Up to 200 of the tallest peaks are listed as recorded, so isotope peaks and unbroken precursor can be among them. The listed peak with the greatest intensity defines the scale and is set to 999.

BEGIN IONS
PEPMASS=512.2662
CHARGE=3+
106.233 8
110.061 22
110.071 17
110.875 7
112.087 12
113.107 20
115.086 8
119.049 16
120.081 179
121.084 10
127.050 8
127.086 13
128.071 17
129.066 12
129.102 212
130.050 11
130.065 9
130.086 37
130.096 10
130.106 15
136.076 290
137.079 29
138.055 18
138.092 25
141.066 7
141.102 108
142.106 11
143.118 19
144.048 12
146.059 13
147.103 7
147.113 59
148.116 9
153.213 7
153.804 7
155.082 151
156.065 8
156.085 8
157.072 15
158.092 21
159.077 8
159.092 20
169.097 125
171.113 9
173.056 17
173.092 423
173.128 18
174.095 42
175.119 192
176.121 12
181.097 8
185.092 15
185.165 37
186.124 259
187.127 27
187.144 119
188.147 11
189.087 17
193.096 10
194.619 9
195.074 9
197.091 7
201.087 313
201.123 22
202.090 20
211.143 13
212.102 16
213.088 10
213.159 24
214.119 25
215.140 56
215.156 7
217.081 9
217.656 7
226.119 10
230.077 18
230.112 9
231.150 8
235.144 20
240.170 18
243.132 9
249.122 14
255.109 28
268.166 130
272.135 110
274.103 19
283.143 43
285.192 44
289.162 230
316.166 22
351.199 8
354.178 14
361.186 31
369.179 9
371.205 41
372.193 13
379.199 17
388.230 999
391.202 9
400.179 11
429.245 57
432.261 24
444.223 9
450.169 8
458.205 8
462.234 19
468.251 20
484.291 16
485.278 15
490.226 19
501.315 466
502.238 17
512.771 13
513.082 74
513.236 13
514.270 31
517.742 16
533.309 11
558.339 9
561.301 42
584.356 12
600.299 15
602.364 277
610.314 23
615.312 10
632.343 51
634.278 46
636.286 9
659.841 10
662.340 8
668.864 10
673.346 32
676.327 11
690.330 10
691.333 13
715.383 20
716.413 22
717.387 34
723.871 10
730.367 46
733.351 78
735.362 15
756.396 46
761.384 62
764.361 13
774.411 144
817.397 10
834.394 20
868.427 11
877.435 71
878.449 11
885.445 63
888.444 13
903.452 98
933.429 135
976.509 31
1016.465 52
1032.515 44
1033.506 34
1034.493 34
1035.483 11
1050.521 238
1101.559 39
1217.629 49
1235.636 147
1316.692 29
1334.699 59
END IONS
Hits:
1. AEVK(cam)FEGDTLVNR (fairly confident)
Molecular formula: C66H107N19O23; Monoisotopic mass: 1533.7787 Da; Bonds covered: 11 of 12; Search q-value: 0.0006; From protein: Green fluorescent protein (GFP, P42212); Position in protein: 110-122; Species: Aequorea victoria; Residues whose order the peaks leave open: A1-E2
Fragment matches: 112.09 immonium R-NH3 | 120.08 immonium F | 121.08 immonium F isotope | 158.09 y1-NH3 | 173.06 internal-GD | 173.09 a2 | 174.10 a2 isotope | 175.12 y1 | 176.12 y1 isotope | 185.17 internal-LV-CO | 186.12 internal-VN-CO | 187.13 internal-VN-CO isotope | 187.14 internal-TL-CO | 188.15 internal-TL-CO isotope | 189.09 internal-DT-CO | 194.62 y3^2+ | 201.09 b2 | 202.09 b2 isotope | 213.16 internal-LV | 214.12 internal-VN | 215.14 internal-TL | 217.08 internal-DT | 272.14 y2-NH3 | 274.10 internal-GDT | 285.19 internal-VK(cam) | 289.16 y2 | 371.21 y3-NH3 | 372.19 b6-H2O^2+ | 379.20 y7-NH3^2+ | 388.23 y3 | 432.26 internal-VK(cam)F | 444.22 internal-K(cam)FE-H2O | 462.23 internal-K(cam)FE | 468.25 b4-NH3 | 484.29 y4-NH3 | 501.32 y4 | 517.74 b9^2+ | 561.30 internal-EVK(cam)F | 584.36 y5-H2O | 602.36 y5 | 615.31 b5-NH3 | 632.34 b5 | 717.39 y6 | 723.87 y12-NH3^2+ | 756.40 y7-H2O | 761.38 b6 | 774.41 y7 | 885.45 y8-H2O | 903.45 y8 | 933.43 b8 | 1016.47 b9-H2O | 1032.52 y9-H2O | 1050.52 y9 | 1217.63 y10-H2O | 1235.64 y10 | 1316.69 y11-H2O | 1334.70 y11

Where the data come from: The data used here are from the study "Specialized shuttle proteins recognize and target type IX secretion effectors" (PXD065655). The sample comes from Flavobacterium johnsoniae. Sample conditions: strain: CJ1827 (streptomycin-resistant derivative of ATCC 17061); material: cell lysate; medium: Casitone Yeast Extract (CYE); extract: anti-GFP co-immunoprecipitation after DSSO cross-linking. Proteolysis: trypsin. Acquisition instrument: Q Exactive Plus. Where isotope peaks gave a fragment's charge, it was converted to its singly charged m/z.